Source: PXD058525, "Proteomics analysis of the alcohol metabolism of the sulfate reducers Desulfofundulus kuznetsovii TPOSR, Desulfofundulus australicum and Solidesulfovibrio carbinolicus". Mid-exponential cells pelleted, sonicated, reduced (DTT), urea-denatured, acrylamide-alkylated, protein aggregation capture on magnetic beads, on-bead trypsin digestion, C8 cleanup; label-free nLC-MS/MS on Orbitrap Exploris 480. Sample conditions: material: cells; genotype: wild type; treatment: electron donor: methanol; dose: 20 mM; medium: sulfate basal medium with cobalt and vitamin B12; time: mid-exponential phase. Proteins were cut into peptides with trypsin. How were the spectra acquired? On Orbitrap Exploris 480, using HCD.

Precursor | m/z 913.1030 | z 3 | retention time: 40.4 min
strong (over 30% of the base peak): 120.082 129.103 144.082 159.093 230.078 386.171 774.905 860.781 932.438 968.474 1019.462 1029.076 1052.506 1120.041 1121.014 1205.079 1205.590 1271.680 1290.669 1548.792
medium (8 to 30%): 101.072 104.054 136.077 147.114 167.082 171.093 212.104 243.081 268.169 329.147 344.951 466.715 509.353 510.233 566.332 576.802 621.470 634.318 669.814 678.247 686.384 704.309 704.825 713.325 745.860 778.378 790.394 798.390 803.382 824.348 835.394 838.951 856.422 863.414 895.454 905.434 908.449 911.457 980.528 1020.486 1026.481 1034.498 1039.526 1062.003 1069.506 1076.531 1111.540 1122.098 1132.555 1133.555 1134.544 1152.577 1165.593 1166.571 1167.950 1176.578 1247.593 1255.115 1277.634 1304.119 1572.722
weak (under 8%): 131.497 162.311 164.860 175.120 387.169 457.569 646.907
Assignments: 175.120: y1 +R, 932.438: y7, 466.715: y7^2, 1019.462: y8 +S, 510.233: y8^2, 1132.555: y9 +I, 745.860: y12^2 +PNF, 1076.531: y18^2, 1120.041: y19^2 +S, 1176.578: y20^2 +I, 1205.079: y21^2 +G, 230.078: b2 +DN, 329.147: b3 +V, 386.171: b4 +G, 824.348: b8, 1034.498: b10 +PI, 1133.555: b11 +V, 1247.593: b12 +N, 1020.486: b19^2, 104.054: imm. M, 120.082: imm. F, 1205.590: y21^2 iso1
Rank 1: DNVGISTDPIVNPNFISPHNFMMR plus a sodium ion in place of a proton (+21.982 Da), site not determined
Certainty: 0.90
Protein match: Adenylyl-sulfate reductase subunit alpha (aprA, A0A4P6HRV0); Protein positions: 520-543; Measured neutral mass: 2736.287 Da